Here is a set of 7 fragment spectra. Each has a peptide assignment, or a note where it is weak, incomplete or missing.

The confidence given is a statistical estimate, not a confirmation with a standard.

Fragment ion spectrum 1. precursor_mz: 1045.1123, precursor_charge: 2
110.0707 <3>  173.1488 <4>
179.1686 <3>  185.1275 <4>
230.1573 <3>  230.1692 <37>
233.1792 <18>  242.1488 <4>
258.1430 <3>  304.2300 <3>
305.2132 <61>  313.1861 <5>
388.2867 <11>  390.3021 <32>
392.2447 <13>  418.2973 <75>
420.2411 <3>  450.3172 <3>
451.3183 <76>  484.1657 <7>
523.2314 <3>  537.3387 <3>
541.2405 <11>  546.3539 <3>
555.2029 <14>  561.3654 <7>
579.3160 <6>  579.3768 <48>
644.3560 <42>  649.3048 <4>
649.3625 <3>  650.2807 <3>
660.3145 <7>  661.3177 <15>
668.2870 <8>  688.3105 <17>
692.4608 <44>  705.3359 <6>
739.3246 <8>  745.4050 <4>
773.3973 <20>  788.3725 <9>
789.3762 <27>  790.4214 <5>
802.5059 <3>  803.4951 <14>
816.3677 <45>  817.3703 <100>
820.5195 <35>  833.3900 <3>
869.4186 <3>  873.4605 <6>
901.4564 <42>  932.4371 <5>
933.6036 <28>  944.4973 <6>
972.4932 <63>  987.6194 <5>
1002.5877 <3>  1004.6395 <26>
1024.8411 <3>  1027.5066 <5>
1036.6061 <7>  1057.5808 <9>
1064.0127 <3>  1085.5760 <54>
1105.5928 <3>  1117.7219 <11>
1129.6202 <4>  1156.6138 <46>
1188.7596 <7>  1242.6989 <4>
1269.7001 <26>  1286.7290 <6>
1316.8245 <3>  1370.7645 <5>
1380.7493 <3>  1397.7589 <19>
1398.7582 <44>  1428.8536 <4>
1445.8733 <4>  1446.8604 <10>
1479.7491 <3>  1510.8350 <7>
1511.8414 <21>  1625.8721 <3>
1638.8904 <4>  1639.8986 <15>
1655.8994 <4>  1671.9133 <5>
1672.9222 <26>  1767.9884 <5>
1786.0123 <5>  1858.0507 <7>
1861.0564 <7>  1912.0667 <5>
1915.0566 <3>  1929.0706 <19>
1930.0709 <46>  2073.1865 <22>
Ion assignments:
m/z 451.3183: y1+
m/z 579.3768: y2+
m/z 692.4608: y3+
m/z 820.5195: y4+
m/z 933.6036: y5+
m/z 1004.6395: y6+
m/z 1117.7219: y7+
m/z 1188.7596: y8+
m/z 1316.8245: y9+
m/z 1445.8733: y10+
m/z 1671.9133: y12+
m/z 418.2973: b1+
m/z 644.3560: b3+
m/z 773.3973: b4+
m/z 901.4564: b5+
m/z 972.4932: b6+
m/z 1085.5760: b7+
m/z 1156.6138: b8+
m/z 1269.7001: b9+
m/z 1397.7589: b10+
m/z 1510.8350: b11+
m/z 1638.8904: b12+
m/z 561.3654: y2-H2O+
m/z 802.5059: y4-H2O+
m/z 803.4951: y4-NH3+
m/z 987.6194: y6-NH3+
m/z 390.3021: a1+
m/z 745.4050: a4+
m/z 873.4605: a5+
m/z 944.4973: a6+
m/z 1057.5808: a7+
m/z 185.1275: int. AL
m/z 242.1488: int. LQ
m/z 313.1861: int. QAL
m/z 484.1657: int. ED(-h2o)EQ
m/z 305.2132: tag ion
Candidates:
1. (tmtpro)-IED(-h2o)EQALALQLQK(tmtpro) - 45%
2. (tmtpro)-IE(-h2o)DEQALALQLQK(tmtpro) - 45%

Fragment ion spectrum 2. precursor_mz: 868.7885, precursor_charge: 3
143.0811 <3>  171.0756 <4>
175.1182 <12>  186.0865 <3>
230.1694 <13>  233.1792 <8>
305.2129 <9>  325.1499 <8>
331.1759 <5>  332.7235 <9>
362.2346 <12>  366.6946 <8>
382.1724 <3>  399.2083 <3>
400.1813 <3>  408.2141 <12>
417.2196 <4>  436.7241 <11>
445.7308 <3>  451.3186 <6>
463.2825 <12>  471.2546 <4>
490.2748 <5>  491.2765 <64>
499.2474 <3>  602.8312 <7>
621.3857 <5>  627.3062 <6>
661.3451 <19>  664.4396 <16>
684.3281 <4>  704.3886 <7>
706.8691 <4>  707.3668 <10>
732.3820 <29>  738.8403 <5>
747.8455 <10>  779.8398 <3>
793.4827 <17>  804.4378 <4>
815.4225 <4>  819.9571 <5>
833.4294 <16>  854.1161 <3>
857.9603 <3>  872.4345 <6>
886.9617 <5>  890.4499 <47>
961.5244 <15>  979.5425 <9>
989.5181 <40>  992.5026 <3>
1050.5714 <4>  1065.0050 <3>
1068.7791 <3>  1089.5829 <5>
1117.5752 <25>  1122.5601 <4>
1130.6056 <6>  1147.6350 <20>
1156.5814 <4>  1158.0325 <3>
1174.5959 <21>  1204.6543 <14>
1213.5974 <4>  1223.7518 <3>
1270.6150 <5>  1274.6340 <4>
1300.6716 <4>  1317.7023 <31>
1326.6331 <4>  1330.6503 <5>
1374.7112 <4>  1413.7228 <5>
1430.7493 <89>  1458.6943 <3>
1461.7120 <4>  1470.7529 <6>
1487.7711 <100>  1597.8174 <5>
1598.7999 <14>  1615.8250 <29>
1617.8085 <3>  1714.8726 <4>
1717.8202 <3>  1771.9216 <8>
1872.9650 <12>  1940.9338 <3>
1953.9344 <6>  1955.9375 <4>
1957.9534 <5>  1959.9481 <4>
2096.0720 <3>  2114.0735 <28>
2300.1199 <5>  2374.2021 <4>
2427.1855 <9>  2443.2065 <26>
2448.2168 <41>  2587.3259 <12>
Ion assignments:
m/z 175.1182: y1+
m/z 664.4396: y3+
m/z 332.7235: y3++
m/z 793.4827: y4+
m/z 979.5425: y6+
m/z 490.2748: y6++
m/z 1147.6350: y8+
m/z 1204.6543: y9+
m/z 602.8312: y9++
m/z 1317.7023: y10+
m/z 1430.7493: y11+
m/z 1487.7711: y12+
m/z 1615.8250: y13+
m/z 857.9603: y14++
m/z 1771.9216: y15+
m/z 1872.9650: y16+
m/z 2114.0735: y19+
m/z 362.2346: b1+
m/z 491.2765: b2+
m/z 661.3451: b4+
m/z 732.3820: b5+
m/z 833.4294: b6+
m/z 890.4499: b7+
m/z 989.5181: b8+
m/z 1117.5752: b9+
m/z 1174.5959: b10+
m/z 1130.6056: y8-NH3+
m/z 1300.6716: y10-NH3+
m/z 1413.7228: y11-NH3+
m/z 706.8691: y11-H2O++
m/z 707.3668: y11-NH3++
m/z 1470.7529: y12-NH3+
m/z 1597.8174: y13-H2O+
m/z 1598.7999: y13-NH3+
m/z 992.5026: y18-NH3++
m/z 2096.0720: y19-H2O+
m/z 815.4225: b6-H2O+
m/z 872.4345: b7-H2O+
m/z 1156.5814: b10-H2O+
m/z 1270.6150: b11-NH3+
m/z 463.2825: a2+
m/z 704.3886: a5+
m/z 961.5244: a8+
m/z 1089.5829: a9+
m/z 143.0811: int. P(ox)G-CO
m/z 171.0756: int. P(ox)G
m/z 186.0865: int. QG
m/z 400.1813: int. P(ox)GATG
m/z 499.2474: int. P(ox)GATGV
m/z 305.2129: tag ion
Candidates:
1. (tmtpro)-GEP(ox)GATGVQGP(ox)P(ox)GPAGEEGK(tmtpro)R - 75%

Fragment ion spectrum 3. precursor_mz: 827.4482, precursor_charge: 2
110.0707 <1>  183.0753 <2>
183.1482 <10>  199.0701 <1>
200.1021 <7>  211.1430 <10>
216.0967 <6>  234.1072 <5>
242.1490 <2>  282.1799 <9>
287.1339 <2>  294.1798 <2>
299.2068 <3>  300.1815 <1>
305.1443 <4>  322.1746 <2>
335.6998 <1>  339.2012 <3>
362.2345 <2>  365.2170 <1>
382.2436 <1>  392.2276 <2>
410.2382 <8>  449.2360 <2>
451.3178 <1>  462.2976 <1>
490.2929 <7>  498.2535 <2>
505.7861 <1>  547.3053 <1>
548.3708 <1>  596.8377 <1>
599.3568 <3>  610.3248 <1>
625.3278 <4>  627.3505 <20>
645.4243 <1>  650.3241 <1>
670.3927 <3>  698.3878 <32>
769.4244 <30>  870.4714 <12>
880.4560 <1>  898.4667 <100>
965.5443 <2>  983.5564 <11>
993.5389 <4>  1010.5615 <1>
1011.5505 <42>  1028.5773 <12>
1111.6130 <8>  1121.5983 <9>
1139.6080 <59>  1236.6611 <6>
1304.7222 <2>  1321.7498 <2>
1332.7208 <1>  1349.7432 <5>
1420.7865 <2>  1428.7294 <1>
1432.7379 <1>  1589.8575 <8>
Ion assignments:
m/z 234.1072: y2+
m/z 305.1443: y3+
m/z 362.2345: b1+
m/z 490.2929: b2+
m/z 627.3505: b3+
m/z 698.3878: b4+
m/z 769.4244: b5+
m/z 898.4667: b6+
m/z 1011.5505: b7+
m/z 1139.6080: b8+
m/z 1236.6611: b9+
m/z 1349.7432: b10+
m/z 1420.7865: b11+
m/z 216.0967: y2-H2O+
m/z 287.1339: y3-H2O+
m/z 498.2535: y5-NH3+
m/z 625.3278: y6-H2O+
m/z 610.3248: b3-NH3+
m/z 880.4560: b6-H2O+
m/z 993.5389: b7-H2O+
m/z 1121.5983: b8-H2O+
m/z 1332.7208: b10-NH3+
m/z 462.2976: a2+
m/z 599.3568: a3+
m/z 670.3927: a4+
m/z 870.4714: a6+
m/z 983.5564: a7+
m/z 1111.6130: a8+
m/z 1321.7498: a10+
m/z 183.1482: int. PL-CO
m/z 200.1021: int. AQ
m/z 211.1430: int. PL
m/z 242.1490: int. IQ
m/z 282.1799: int. PLA
m/z 339.2012: int. IQP
m/z 410.2382: int. QPLA
m/z 110.0707: imm(H)
Candidates:
1. (tmtpro)-GQHAAEIQPLAQS - 99%
PTMs: a TMTpro tag on the N-terminus; Chemical formula: C65[13C]7H117N19[15N]2O23; Error: +0.7 ppm; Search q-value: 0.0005

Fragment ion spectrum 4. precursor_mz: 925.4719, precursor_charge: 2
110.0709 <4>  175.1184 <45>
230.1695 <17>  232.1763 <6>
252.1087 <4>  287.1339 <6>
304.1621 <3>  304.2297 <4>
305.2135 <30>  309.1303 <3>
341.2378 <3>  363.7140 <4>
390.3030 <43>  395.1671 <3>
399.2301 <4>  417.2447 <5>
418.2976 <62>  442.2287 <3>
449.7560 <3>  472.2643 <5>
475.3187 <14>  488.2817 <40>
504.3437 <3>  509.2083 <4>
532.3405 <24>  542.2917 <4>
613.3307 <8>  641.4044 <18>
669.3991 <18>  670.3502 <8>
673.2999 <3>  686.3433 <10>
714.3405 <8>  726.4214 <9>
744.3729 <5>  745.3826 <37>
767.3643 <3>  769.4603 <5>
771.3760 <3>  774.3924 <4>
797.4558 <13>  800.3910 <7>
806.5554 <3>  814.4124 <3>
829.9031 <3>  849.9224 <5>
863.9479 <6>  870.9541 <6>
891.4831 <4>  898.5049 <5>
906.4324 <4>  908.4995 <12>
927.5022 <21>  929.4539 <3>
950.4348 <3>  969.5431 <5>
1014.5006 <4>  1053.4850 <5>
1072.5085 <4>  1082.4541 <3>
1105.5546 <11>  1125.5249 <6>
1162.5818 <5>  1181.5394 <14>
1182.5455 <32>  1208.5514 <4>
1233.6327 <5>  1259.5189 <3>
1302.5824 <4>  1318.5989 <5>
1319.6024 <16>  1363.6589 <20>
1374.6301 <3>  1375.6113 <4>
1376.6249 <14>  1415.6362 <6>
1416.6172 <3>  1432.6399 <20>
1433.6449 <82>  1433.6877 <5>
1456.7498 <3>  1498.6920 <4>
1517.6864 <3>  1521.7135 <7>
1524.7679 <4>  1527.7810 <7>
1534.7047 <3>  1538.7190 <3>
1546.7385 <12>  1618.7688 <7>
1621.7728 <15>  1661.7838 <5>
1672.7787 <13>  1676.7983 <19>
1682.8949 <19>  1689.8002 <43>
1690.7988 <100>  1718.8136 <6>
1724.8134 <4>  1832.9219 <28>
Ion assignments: -
Candidates: unknown

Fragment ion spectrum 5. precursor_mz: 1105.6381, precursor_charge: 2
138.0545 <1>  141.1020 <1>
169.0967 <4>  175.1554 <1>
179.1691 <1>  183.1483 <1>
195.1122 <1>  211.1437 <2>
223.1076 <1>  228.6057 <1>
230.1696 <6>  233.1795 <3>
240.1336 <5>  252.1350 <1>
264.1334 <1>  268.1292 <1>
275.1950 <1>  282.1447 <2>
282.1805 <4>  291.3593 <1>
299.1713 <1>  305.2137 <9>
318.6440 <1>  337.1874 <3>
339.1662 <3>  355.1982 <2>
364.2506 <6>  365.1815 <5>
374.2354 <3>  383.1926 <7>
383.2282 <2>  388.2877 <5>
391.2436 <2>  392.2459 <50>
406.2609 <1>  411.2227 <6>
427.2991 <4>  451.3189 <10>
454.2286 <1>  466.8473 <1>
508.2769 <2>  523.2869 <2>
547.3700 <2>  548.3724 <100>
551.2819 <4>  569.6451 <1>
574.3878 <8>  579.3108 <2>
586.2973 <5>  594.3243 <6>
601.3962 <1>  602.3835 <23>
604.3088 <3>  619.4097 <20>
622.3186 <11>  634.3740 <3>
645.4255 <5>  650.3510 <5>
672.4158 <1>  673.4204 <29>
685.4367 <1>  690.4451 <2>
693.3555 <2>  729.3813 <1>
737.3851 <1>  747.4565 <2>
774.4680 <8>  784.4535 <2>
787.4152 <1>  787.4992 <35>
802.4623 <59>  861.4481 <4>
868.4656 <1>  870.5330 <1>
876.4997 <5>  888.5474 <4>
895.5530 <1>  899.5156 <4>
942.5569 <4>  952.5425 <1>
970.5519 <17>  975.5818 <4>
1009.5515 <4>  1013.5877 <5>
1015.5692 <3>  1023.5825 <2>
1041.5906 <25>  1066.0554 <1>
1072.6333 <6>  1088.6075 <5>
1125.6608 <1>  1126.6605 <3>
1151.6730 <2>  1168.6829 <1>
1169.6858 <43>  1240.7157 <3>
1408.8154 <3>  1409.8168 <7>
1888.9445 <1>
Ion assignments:
m/z 451.3189: y1+
m/z 548.3724: y2+
m/z 619.4097: y3+
m/z 690.4451: y4+
m/z 787.4992: y5+
m/z 888.5474: y6+
m/z 975.5818: y7+
m/z 1072.6333: y8+
m/z 1169.6858: y9+
m/z 1240.7157: y10+
m/z 1408.8154: y12+
m/z 392.2459: b1+
m/z 602.3835: b3+
m/z 673.4204: b4+
m/z 802.4623: b5+
m/z 899.5156: b6+
m/z 970.5519: b7+
m/z 1041.5906: b8+
m/z 601.3962: y3-H2O+
m/z 870.5330: y6-H2O+
m/z 1151.6730: y9-H2O+
m/z 784.4535: b5-H2O+
m/z 952.5425: b7-H2O+
m/z 1023.5825: b8-H2O+
m/z 364.2506: a1+
m/z 574.3878: a3+
m/z 645.4255: a4+
m/z 774.4680: a5+
m/z 942.5569: a7+
m/z 141.1020: int. PA-CO
m/z 169.0967: int. PA
m/z 183.1483: int. PL-CO
m/z 195.1122: int. PP
m/z 211.1437: int. PL
m/z 240.1336: int. PAA
m/z 264.1334: int. PPS-H2O
m/z 282.1447: int. PPS
m/z 282.1805: int. PLA
m/z 337.1874: int. PAAP
m/z 383.1926: int. PPST
m/z 411.2227: int. PLAE
m/z 454.2286: int. PSTPA
m/z 508.2769: int. PLAEP
m/z 551.2819: int. PPSTPA
m/z 579.3108: int. PLAEPA
m/z 305.2137: tag ion
Candidates:
1. (tmtpro)-SPLAEPAAPPSTPAAPK(tmtpro) - 99%
PTMs: a TMTpro tag on the N-terminus and a TMTpro tag on K17; Chemical formula: C88[13C]14H166N20[15N]4O29; Error: +0.6 ppm; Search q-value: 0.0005

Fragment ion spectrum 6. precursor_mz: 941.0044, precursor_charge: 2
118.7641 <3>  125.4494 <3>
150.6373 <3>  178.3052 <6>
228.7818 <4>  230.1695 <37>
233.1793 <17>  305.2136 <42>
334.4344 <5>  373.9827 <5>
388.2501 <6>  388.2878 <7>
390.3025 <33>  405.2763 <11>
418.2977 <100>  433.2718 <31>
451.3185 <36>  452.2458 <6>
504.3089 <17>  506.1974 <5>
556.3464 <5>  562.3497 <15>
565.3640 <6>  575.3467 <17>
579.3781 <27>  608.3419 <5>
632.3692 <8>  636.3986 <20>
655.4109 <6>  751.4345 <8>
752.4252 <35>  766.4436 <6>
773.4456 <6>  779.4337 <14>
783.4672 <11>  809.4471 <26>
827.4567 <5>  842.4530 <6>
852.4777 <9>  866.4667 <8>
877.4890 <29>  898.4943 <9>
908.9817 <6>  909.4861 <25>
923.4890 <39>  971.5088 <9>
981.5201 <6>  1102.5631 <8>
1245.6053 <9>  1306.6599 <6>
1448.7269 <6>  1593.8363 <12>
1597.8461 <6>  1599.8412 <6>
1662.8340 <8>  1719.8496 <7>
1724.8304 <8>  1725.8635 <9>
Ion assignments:
m/z 451.3185: y1+
m/z 565.3640: y2+
m/z 636.3986: y3+
m/z 751.4345: y4+
m/z 852.4777: y5+
m/z 1102.5631: y7+
m/z 1306.6599: y9+
m/z 1448.7269: y11+
m/z 433.2718: b1+
m/z 504.3089: b2+
m/z 575.3467: b3+
m/z 632.3692: b4+
m/z 779.4337: b5+
m/z 866.4667: b6+
m/z 1245.6053: b9+
m/z 405.2763: a1+
m/z 305.2136: tag ion
Candidates:
1. (tmtpro)-QAAGFSYTDANK(tmtpro) - 99%
PTMs: a TMTpro tag on the N-terminus and a TMTpro tag on K12; Chemical formula: C71[13C]14H131N17[15N]4O26; Error: +0.9 ppm; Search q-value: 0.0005

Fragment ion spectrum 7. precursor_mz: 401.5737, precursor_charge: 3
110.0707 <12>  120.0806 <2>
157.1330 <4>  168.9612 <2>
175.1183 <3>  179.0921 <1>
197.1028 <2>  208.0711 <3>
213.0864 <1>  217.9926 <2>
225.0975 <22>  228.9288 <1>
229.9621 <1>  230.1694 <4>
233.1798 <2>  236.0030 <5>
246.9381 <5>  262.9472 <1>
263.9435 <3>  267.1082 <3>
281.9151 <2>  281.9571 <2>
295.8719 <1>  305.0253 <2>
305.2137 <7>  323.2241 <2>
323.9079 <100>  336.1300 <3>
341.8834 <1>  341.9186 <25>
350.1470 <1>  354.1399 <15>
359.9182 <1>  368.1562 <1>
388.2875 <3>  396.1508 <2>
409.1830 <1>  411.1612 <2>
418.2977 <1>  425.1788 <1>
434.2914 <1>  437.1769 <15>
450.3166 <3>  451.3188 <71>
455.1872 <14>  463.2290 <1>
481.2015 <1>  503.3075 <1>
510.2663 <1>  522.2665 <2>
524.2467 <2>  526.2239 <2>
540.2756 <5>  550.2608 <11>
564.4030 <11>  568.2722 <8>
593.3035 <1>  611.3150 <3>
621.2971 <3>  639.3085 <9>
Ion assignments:
m/z 451.3188: y1+
m/z 564.4030: y2+
m/z 225.0975: b2+
m/z 354.1399: b3+
m/z 455.1872: b4+
m/z 568.2722: b5+
m/z 639.3085: b6+
m/z 434.2914: y1-NH3+
m/z 336.1300: b3-H2O+
m/z 437.1769: b4-H2O+
m/z 550.2608: b5-H2O+
m/z 621.2971: b6-H2O+
m/z 197.1028: a2+
m/z 540.2756: a5+
m/z 611.3150: a6+
m/z 267.1082: int. HE
m/z 350.1470: int. HET-H2O
m/z 368.1562: int. HET
m/z 110.0707: imm(H)
m/z 305.2137: tag ion
Candidates:
1. SHETLAIK(tmtpro) - 99%
PTMs: a TMTpro tag on K8; Chemical formula: C47[13C]7H92N12[15N]2O16; Error: +0.1 ppm; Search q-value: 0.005

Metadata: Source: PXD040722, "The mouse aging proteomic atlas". Sample origin: Mus musculus. Proteins were proteolysed with trypsin. Run on Orbitrap Fusion Lumos.